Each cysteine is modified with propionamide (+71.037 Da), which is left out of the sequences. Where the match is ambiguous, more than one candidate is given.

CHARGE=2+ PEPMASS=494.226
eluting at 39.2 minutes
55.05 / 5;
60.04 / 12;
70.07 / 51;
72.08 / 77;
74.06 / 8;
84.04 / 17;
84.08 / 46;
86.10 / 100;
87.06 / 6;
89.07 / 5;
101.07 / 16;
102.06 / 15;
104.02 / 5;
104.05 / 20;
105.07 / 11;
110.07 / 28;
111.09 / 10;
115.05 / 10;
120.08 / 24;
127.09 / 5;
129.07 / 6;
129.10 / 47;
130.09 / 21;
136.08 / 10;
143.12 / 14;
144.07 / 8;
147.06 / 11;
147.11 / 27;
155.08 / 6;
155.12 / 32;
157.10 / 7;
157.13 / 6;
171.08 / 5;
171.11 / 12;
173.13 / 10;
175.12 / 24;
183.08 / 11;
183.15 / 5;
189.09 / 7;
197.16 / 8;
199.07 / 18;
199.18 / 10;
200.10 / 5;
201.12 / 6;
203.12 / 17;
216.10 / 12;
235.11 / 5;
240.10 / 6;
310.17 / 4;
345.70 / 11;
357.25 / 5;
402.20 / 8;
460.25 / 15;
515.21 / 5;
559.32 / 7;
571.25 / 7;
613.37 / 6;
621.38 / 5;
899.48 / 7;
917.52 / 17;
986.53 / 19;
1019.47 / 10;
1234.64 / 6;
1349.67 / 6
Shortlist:
  DTSISCYK: highly likely
Mods: only the fixed ones; Elemental formula: C41H66N10O16S; Calculated mass: 986.4379 Da; Matched intensity: 32%; Backbone bonds with an ion: 3 of 7; Protein: Fermitin family homolog 2 (FERMT2, Q96AC1); Position in protein: 401-408; Taxon: Homo sapiens; Neutral mass: 986.437 Da; Stretches of unproven order: D1-I4, S5-C6
Assigned peaks: [(86.10, "immonium L/I"), (129.10, "y1-H2O"), (84.08, "immonium K-NH3"), (147.11, "y1"), (130.09, "y1-NH3"), (199.07, "b2-H2O"), (60.04, "immonium S"), (136.08, "immonium Y"), (74.06, "immonium T"), (189.09, "a2"), (571.25, "y4"), (310.17, "y2")]

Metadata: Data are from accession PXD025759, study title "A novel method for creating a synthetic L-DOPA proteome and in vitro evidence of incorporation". Sampled organism(s): Homo sapiens. The sample: strain: SH-SY5Y; material: cell lysate tryptic digest (pooled, untreated cells); treatment: none (unconverted control digest); dose: none. The peptides come from proteins digested with trypsin. MS instrument: Q Exactive.